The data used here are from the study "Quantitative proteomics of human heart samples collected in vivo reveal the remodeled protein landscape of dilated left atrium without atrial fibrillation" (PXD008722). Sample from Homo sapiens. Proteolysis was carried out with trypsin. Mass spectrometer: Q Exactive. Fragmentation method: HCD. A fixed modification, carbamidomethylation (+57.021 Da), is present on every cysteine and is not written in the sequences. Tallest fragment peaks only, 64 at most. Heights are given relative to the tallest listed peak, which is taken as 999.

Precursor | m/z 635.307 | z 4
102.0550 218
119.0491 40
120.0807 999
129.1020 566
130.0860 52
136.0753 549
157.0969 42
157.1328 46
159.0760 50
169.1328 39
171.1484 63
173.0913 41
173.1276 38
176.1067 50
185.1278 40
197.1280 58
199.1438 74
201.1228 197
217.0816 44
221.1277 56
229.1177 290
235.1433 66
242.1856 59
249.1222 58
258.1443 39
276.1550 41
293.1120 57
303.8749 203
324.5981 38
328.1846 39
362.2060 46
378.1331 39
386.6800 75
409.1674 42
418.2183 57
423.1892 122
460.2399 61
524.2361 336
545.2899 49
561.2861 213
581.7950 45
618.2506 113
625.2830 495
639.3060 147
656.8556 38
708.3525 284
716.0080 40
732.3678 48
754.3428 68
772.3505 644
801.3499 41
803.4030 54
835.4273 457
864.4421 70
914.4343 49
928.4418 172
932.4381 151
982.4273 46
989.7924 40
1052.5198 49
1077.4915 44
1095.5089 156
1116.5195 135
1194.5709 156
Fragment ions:
- y(2) +EK, 276.1550
- y(3) +M[Oxidation], 423.1892
- y(4) +T, 524.2361
- y(5) +T, 625.2830
- y(6) +F, 772.3505
- y(6)²⁺, 386.6800
- y(8) +GV, 928.4418
- y(10) +ST, 1116.5195
- b(2) +IK, 242.1856
- b(7), 732.3678
- b(8) +A, 803.4030
- b(9) +E, 932.4381
- b(10) +Y, 1095.5089
- b(11) +V, 1194.5709
- y(1)-H2O, 129.1020
- y(1)-NH3, 130.0860
- y(2)-H2O, 258.1443
- y(4)-CH4SO, 460.2399
- y(5)-CH4SO, 561.2861
- y(6)-CH4SO, 708.3525
- y(6)-H2O, 754.3428
- y(8)-CH4SO, 864.4421
- y(10)-CH4SO, 1052.5198
- b(9)-H2O, 914.4343
- b(10)-H2O, 1077.4915
- internal GV, 157.0969
- internal TG, 159.0760
- internal VV-CO, 171.1484
- internal VV, 199.1438
- internal VE-CO, 201.1228
- internal ES, 217.0816
- internal FT-CO, 221.1277
- internal VE, 229.1177
- internal FT, 249.1222
- internal EY, 293.1120
- internal VVE, 328.1846
- internal YVV, 362.2060
- internal TM[Oxidation]E, 378.1331
- imm(E), 102.0550
- imm(F), 120.0807
- imm(Y), 136.0753
Call: IKW[Trp->Kynurenin]GDAGAEYVVESTGVFTTM[Oxidation]EK [0.80]
Precursor neutral mass: 2537.199 Da